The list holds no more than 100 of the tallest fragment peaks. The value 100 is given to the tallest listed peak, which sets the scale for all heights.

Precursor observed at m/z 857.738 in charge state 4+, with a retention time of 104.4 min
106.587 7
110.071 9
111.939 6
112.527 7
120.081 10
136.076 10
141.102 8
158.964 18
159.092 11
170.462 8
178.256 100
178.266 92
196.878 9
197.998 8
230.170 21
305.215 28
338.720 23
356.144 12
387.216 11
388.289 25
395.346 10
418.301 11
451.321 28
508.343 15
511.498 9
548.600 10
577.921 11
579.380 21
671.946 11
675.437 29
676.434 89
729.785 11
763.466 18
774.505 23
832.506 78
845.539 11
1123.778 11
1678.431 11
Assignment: [+304.2071]-LGSLVAAEWK[+304.2071]PEEGFVELTSPAGK[+304.2071] - 90%
Modified residues: a TMTpro tag on the N-terminus, a TMTpro tag on K10 and a TMTpro tag on K24
Explained intensity: 49%
Backbone bonds with an ion: 10 of 23
Species: Mus musculus
Neutral mass: 3426.923 Da
Residues the ladder does not order: G2-L4, A7-K10, P11-T19
Peak identities: 676.434 y4, 832.506 b10++, 675.437 b4, 305.215 whole tag, 451.321 y1, 774.505 b5, 338.720 y4++, 579.380 y3, 763.466 y5, 508.343 y2, 356.144 internal PEE, 159.092 immonium W, 418.301 b1, 845.539 b6, 120.081 immonium F

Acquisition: Origin (species): Mus musculus. Experimental condition: material: heart. Cleavage enzyme: trypsin. MS2 spectra: HCD, acquired on Orbitrap Fusion Lumos.